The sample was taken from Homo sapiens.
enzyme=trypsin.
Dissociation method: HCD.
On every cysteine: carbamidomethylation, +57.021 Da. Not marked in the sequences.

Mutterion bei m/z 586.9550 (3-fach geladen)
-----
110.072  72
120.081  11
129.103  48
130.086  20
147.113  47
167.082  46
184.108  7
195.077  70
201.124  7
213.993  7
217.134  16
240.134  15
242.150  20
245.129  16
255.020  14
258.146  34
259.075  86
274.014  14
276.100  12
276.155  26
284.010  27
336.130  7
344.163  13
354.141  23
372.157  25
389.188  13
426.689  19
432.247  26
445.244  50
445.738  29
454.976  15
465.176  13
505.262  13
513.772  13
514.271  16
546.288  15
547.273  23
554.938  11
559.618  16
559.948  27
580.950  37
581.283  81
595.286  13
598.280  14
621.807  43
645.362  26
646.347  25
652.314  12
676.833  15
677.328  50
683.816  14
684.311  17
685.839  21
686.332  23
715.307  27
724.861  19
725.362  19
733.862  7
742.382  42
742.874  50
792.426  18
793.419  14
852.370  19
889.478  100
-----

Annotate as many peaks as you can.
889.478 y8 | 259.075 b2-NH3 | 581.283 prec-NH3^3+ | 110.072 immonium H | 677.328 y12-NH3^2+ | 445.244 y8^2+ | 129.103 y1-H2O | 147.113 y1 | 621.807 y11^2+ | 742.382 y13^2+ | 580.950 prec-H2O^3+ | 258.146 y2-H2O | 715.307 b6-H2O | 432.247 y4 | 645.362 y6 | 276.155 y2 | 372.157 b3-NH3 | 354.141 internal-SEH | 685.839 y12^2+ | 130.086 y1-NH3 | 242.150 internal-LQ | 426.689 b7-H2O^2+ | 852.370 b7-H2O | 792.426 y7 | 684.311 b12-NH3^2+ | 217.134 internal-PF-CO | 245.129 internal-PF | 514.271 y9^2+ M+1 | 546.288 y5 | 676.833 y12-H2O^2+ | 598.280 b10-H2O^2+ | 683.816 b12-H2O^2+ | 505.262 y9-NH3^2+ | 513.772 y9^2+ | 389.188 b3 | 276.100 b2 | 120.081 immonium F | 733.862 y13-NH3^2+ | 336.130 internal-SEH-H2O

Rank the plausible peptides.
1. QM(+15.99)LQSEHPFVNGVEK, 99%

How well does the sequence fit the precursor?
Computed m/z 586.9542, giving +1.4 ppm error.